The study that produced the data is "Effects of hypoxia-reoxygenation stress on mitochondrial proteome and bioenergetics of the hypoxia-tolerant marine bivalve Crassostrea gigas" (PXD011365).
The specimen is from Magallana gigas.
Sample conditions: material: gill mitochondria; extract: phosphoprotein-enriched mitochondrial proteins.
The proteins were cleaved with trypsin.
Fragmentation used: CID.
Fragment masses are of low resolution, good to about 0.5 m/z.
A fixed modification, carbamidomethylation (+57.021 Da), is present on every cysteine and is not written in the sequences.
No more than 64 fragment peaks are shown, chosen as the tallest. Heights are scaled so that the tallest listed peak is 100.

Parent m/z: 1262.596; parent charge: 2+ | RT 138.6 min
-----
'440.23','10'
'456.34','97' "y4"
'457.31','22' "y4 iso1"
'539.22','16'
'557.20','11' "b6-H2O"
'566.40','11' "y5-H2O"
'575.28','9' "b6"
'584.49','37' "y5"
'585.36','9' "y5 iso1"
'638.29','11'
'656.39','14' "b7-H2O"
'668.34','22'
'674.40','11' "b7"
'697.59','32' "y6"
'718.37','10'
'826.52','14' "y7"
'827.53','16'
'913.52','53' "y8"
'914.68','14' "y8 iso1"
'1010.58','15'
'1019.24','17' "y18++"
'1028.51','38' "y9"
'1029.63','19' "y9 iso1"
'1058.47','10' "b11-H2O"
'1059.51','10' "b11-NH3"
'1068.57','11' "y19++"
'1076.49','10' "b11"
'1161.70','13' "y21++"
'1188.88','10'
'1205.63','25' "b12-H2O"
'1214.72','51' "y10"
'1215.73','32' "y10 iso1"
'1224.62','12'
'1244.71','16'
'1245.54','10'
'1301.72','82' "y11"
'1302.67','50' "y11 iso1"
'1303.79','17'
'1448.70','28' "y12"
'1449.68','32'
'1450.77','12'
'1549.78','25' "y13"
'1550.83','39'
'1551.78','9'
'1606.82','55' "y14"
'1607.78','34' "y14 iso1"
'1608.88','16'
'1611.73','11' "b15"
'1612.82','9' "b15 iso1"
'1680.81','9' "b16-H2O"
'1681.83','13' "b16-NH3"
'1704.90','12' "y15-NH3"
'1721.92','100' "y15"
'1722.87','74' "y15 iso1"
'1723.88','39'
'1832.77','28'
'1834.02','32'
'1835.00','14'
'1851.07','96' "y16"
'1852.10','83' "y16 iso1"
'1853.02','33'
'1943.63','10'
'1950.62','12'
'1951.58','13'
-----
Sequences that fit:
* SDSVVSVEN[+0.9840]GTFSWDSELQPALR, probability 95%
Modifications: deamidation on N9; Calculated mass: 2523.1765 Da; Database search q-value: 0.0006; Observed mass: 2523.177 Da; Order not shown by the fragments: S1-D2, S3-V4, P20-R23